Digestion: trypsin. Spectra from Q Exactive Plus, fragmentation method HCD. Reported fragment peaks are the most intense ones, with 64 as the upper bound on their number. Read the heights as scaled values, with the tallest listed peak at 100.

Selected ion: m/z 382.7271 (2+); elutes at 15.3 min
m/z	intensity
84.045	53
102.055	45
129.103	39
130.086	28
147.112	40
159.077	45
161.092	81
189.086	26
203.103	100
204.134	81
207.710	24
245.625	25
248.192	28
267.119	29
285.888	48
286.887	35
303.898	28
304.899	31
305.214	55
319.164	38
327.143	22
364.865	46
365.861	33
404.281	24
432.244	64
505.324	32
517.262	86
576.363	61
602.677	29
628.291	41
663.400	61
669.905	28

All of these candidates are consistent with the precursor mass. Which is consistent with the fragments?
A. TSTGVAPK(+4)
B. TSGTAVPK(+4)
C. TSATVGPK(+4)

Option C.

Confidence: 99%
Labelled peaks: 161.09 (a(2)); 189.09 (b(2)); 248.19 (y(2)); 305.21 (y(3)); 404.28 (y(4)); 505.32 (y(5)); 517.26 (b(6)); 576.36 (y(6)); 663.40 (y(7))